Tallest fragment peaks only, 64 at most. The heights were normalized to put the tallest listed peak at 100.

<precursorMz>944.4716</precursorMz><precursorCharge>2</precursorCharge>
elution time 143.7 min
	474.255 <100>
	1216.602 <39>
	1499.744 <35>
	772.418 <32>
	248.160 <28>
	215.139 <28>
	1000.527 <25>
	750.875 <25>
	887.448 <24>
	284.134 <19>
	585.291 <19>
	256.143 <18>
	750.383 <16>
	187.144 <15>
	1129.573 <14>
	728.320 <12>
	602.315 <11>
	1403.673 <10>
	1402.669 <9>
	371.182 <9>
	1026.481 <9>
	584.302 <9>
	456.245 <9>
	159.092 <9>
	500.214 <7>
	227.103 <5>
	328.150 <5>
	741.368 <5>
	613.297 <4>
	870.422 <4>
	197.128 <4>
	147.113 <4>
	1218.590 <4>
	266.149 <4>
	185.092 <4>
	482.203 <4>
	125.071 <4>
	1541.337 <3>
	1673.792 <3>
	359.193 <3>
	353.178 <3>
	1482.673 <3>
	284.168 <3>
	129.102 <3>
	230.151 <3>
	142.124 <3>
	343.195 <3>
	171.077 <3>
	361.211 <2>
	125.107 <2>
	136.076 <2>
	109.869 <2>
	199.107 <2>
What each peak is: y1 = 147.113, y2 = 248.160, y4 = 474.255, y5 = 602.315, y7 = 772.418, y8 = 887.448, y9 = 1000.527, y10 = 1129.573, y11 = 1216.602, y12 = 1402.669, y13 = 1499.744, y15 = 1673.792, b2 = 215.139, y1-H2O = 129.102, y2-H2O = 230.151, y3-H2O = 359.193, y4-H2O = 456.245, y5-H2O = 584.302, y5-NH3 = 585.291, y8-NH3 = 870.422, b2-H2O = 197.128, a2 = 187.144, int SP = 185.092, int PE-CO = 199.107, int PE = 227.103, int PET = 328.150, int PWSE = 500.214, int PWSEL = 613.297, int PWSELD = 728.320, Imm-W = 159.092, y12 iso1 = 1403.673
Match: LTSSPWSELDGLQPETK
Reliability: 99%
Molecular formula: C83H130N20O30 | Monoisotopic mass: 1886.9262 Da | Mass error: +1.3 ppm | Intensity explained: 77% | Bonds covered: 12 of 16 | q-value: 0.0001 | Precursor neutral mass: 1886.929 Da | Residues the ladder does not order: L1-T2, G11-L12, P14-E15

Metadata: Enzyme: trypsin. Run on Q Exactive.